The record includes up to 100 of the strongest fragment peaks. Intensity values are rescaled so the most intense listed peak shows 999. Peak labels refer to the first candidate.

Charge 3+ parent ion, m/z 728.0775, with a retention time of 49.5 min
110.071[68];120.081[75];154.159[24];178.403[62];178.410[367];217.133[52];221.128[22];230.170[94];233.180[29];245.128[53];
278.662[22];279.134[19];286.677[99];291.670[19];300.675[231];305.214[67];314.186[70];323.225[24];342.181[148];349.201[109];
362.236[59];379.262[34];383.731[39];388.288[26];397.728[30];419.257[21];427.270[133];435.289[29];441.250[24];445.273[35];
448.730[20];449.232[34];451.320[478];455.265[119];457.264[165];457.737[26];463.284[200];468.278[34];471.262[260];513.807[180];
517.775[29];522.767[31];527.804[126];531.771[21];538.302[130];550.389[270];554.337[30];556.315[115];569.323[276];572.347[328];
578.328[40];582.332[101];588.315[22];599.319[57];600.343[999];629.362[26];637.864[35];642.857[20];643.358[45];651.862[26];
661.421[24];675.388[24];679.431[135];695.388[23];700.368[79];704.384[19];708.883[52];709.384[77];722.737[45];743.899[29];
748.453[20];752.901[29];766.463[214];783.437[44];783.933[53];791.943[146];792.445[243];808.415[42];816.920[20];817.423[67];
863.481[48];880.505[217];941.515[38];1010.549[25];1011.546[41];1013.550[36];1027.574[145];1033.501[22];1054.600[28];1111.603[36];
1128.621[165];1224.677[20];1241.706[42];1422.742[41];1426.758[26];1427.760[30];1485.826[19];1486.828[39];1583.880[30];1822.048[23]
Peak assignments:
y1+: 451.320
y2+: 550.389
y3+: 679.431
y4+: 766.463
y4++: 383.731
y5+: 880.505
y6+: 1027.574
y7+: 1128.621
y8+: 1241.706
y10+: 1485.826
y11++: 791.943
b1+: 362.236
b2+: 463.284
b3+: 600.343
b3++: 300.675
b4++: 349.201
b5++: 397.728
b6+: 941.515
b6++: 471.262
b7+: 1054.600
b7++: 527.804
b8++: 578.328
b9++: 651.862
b10++: 708.883
b12++: 816.920
y3-H2O+: 661.421
y4-H2O+: 748.453
y5-NH3+: 863.481
y6-NH3+: 1010.549
y7-NH3+: 1111.603
y8-NH3+: 1224.677
y11-NH3++: 783.437
b2-H2O+: 445.273
b3-H2O+: 582.332
b3-H2O++: 291.670
b8-H2O++: 569.323
b9-H2O++: 642.857
b10-NH3++: 700.368
a2+: 435.289
a3+: 572.347
PF-CO internal: 217.133
PF internal: 245.128
PPF internal: 342.181
PPFI internal: 455.265
PPFIT internal: 556.315
imm(H): 110.071
imm(F): 120.081
cleaved tag: 305.214
b10++ isotope: 709.384
y11-NH3++ isotope: 783.933
y11++ isotope: 792.445
Potential peptides: {"(+304.21)-GTHPPFITFNSEVK(+304.21)": 0.99}
Calculated monoisotopic mass: 2181.2079 Da
Explained intensity: 71%
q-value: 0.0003
From protein: Chloride intracellular channel protein 4 (CLIC4, Q9Y696)
Location: 72-85
Species: Homo sapiens
Specificity: one end was not made by the enzyme
Order not shown by the fragments: none

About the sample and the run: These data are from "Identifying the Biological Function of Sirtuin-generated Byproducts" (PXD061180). The sample originates from Homo sapiens. Conditions of this sample: strain: HCT116; material: cell lysate; extract: soluble fraction after 48-58 °C heat gradient; multiplexed treatments: water control, O-acetyl-ADP-ribose, ADP-ribose, nicotinamide, NAD, AMP (1 mM each). Protease: trypsin. Instrument used: Orbitrap Fusion Lumos. Fragmentation used: HCD.